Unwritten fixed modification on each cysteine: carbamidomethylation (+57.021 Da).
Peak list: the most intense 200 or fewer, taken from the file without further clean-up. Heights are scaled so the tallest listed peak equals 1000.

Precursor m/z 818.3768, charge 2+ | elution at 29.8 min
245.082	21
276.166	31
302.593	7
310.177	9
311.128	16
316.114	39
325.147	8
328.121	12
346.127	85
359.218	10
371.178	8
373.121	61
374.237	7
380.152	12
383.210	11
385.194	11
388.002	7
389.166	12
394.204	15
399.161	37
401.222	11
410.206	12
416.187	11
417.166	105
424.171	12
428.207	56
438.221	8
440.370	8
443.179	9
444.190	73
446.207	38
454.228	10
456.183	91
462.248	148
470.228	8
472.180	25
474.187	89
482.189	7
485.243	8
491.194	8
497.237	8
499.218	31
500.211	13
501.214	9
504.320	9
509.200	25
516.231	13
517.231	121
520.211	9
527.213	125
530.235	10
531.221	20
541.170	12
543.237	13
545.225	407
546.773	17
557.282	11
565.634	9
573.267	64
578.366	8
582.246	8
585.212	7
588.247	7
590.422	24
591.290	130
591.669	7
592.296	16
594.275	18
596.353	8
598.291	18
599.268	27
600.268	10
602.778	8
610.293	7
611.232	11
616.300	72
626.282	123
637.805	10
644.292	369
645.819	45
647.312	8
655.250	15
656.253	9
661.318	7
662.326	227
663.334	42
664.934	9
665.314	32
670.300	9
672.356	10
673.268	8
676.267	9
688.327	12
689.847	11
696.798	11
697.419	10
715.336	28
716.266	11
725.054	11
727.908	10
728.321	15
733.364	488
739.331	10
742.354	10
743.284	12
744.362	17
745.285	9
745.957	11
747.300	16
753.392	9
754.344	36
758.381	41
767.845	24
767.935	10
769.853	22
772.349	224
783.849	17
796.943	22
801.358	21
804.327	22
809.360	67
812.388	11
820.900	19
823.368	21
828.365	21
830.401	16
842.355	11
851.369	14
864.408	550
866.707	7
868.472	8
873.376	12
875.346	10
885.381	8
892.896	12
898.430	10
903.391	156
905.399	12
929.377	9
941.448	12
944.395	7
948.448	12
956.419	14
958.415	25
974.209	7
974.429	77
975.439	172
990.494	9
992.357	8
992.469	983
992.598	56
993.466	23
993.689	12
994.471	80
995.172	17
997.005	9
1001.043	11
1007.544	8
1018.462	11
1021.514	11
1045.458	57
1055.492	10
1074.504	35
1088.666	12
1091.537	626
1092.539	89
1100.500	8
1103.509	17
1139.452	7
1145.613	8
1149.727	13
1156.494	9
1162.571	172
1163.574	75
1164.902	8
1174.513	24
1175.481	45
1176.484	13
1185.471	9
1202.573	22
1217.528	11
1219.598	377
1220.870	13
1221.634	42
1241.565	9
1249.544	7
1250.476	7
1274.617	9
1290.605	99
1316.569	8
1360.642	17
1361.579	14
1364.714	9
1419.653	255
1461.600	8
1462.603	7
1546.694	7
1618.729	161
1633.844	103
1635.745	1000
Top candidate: TDEAGAVQMAAEWTR - 99%
Mods: none | Formula: C68H106N20O25S | Theoretical neutral mass: 1634.7359 Da | Precursor error: +1.9 ppm | Matched intensity: 76% | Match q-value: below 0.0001 | Protein: E2 ubiquitin-conjugating enzyme (L914_11791, W2GI45) | Species: Phytophthora nicotianae | Precursor neutral mass: 1634.739 Da | Order not shown by the fragments: T14-R15
What each peak is:
276.166	y2
316.114	int(DEA)
328.121	b3-H2O
346.127	b3
389.166	a4
417.166	b4
456.183	b5-H2O
462.248	y3
474.187	b5
517.231	a6
527.213	b6-H2O
545.225	b6
573.267	y10-NH3^2
591.290	y4
592.296	y4 M+1
610.293	y11^2
616.300	a7
626.282	b7-H2O
644.292	b7
645.819	y12^2
662.326	y5
663.334	y5 M+1
733.364	y6
754.344	b8-H2O
767.845	y14^2
772.349	b8
809.360	prec-H2O^2
864.408	y7
885.381	b9-H2O
903.391	b9
956.419	b10-H2O
974.429	b10
975.439	y8-NH3
992.469	y8
993.466	y8 M+1
1045.458	b11
1074.504	y9-NH3
1091.537	y9
1092.539	y9 M+1
1156.494	b12-H2O
1162.571	y10
1163.574	y10 M+1
1174.513	b12
1202.573	y11-NH3
1219.598	y11
1290.605	y12
1419.653	y13
1635.745	prec

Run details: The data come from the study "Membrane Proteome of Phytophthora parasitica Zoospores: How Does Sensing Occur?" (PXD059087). This one is from Phytophthora nicotianae. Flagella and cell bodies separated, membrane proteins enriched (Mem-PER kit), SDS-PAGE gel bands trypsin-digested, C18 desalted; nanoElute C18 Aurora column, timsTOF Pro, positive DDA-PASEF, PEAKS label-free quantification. Recorded for this sample: material: zoospore flagella membrane fraction; time: zoospore stage; medium: V8 liquid medium, then 2% water agar for 7 days, zoospores released in water; extract: membrane-enriched (Mem-PER), SDS-PAGE gel band in-gel tryptic digest. The protein sample was treated with trypsin for digestion. These spectra were measured on timsTOF Pro.